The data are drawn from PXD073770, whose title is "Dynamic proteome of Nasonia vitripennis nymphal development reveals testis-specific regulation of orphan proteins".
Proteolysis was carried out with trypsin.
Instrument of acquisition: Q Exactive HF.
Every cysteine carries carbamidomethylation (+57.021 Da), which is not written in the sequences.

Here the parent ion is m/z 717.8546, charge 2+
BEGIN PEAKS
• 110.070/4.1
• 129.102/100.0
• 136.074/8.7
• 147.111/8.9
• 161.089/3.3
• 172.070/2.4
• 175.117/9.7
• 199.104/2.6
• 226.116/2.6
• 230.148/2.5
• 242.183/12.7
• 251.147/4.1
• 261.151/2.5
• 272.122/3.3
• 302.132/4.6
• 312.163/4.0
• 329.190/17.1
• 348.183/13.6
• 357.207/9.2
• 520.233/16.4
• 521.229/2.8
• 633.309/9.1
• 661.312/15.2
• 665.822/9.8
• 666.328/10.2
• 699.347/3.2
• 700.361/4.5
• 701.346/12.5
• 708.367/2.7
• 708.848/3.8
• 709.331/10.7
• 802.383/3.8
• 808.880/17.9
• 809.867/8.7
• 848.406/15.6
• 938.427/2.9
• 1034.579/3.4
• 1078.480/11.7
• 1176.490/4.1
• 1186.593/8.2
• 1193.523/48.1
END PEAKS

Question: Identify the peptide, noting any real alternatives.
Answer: LKDTESQIGDSNK (99%)

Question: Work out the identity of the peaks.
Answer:
mz,ion
129.102,y(1)-H2O
147.111,y(1)
242.183,b(2)
261.151,y(2)
348.183,y(3)
357.207,b(3)
520.233,y(5)
633.309,y(6)
661.312,y(12)++
708.848,parent-H2O++
709.331,parent-NH3++
802.383,b(7)
848.406,y(8)
1078.480,y(10)
1176.490,y(11)-NH3
1193.523,y(11)

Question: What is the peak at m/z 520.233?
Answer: Assignment for m/z 520.233: y(5), i.e. the last 5 residues (GDSNK), charge 1+.

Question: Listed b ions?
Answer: b2, b3 and b7.

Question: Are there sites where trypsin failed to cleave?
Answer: 1 altogether: after K2.

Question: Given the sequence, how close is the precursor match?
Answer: theoretical_mz=717.8572; error=-3.6 ppm.